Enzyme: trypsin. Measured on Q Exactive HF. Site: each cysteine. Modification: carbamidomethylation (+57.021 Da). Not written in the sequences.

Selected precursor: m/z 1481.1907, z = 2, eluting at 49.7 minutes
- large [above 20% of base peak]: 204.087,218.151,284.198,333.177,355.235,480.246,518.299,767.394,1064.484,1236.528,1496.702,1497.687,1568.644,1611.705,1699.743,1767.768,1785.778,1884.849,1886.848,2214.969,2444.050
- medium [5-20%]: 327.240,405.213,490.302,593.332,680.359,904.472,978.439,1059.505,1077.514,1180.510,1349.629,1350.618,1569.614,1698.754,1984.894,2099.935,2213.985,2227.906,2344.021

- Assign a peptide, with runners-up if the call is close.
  {"GILAYTEDDVVSSDFIGDCHSSIFDAK": 0.99}

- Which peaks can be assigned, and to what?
  218.151 [y_2] | 284.198 [b_3] | 327.240 [a_4] | 333.177 [y_3] | 355.235 [b_4] | 480.246 [y_4] | 490.302 [a_5] | 518.299 [b_5] | 593.332 [y_5] | 680.359 [y_6] | 767.394 [y_7] | 978.439 [b_9] | 1059.505 [b_10-H2O] | 1064.484 [y_9] | 1077.514 [b_10] | 1236.528 [y_11] | 1349.629 [y_12] | 1496.702 [y_13] | 1611.705 [y_14] | 1698.754 [y_15] | 1699.743 [y_15 M+1] | 1767.768 [y_16-H2O] | 1785.778 [y_16] | 1884.849 [y_17] | 2213.985 [y_20] | 2444.050 [y_22]

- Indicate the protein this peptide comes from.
  Glyceraldehyde-3-phosphate dehydrogenase (H8YU84, Locusta migratoria), residues 269 to 295.

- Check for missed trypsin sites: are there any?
  It has none.